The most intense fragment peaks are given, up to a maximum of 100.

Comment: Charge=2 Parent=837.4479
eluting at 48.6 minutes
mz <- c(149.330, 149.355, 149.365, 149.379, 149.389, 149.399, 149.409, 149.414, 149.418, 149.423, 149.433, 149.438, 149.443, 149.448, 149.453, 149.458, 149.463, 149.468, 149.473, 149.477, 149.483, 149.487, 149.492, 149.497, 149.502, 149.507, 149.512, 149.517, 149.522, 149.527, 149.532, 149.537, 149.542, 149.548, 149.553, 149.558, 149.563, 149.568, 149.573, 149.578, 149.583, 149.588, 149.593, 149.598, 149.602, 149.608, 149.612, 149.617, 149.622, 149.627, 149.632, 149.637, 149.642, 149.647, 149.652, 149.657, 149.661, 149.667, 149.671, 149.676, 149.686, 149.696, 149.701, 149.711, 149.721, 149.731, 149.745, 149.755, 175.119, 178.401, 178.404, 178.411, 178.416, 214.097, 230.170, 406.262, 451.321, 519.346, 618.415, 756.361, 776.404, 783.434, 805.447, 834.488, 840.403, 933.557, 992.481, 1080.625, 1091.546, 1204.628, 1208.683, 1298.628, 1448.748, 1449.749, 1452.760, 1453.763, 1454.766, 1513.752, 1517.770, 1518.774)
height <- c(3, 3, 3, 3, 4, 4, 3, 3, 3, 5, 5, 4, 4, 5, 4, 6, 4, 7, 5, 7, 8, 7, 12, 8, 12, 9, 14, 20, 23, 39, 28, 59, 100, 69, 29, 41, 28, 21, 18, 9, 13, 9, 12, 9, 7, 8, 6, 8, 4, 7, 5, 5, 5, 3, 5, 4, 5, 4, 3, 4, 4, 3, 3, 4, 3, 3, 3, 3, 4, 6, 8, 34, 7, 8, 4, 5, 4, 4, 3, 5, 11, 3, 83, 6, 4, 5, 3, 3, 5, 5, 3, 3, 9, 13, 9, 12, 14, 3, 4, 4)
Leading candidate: (tmtpro)-TIVTDVFQGSM(ox)R (fairly confident)
Modified residues: a TMTpro tag on the N-terminus and oxidation on M11; Elemental formula: C66[13C]7H121N17[15N]2O23S; Theoretical neutral mass: 1672.8779 Da; Error: +2.0 ppm; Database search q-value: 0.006; Measured neutral mass: 1672.881 Da; Residues whose order the peaks leave open: T4-D5, G9-M11
Fragment ions: prec-CH4SO²⁺ = 805.45 | y7-CH4SO = 776.40 | b5 = 834.49 | y11-CH4SO = 1204.63 | y10-CH4SO = 1091.55 | b1 = 406.26 | b6 = 933.56 | y1 = 175.12 | b2 = 519.35 | y7 = 840.40 | y9-CH4SO = 992.48 | b3 = 618.42 | b7 = 1080.63 | b8 = 1208.68

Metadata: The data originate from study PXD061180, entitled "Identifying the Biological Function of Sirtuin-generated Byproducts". The biological source of the sample is Homo sapiens. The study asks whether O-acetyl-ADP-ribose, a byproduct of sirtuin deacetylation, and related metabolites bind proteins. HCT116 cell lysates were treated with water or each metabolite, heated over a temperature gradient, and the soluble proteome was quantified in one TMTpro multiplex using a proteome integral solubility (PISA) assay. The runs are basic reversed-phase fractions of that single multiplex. Sample conditions: strain: HCT116; material: cell lysate; extract: soluble fraction after 48-58 °C heat gradient; multiplexed treatments: water control, O-acetyl-ADP-ribose, ADP-ribose, nicotinamide, NAD, AMP (1 mM each). Protein cleavage by trypsin. Acquisition: HCD on Orbitrap Fusion Lumos.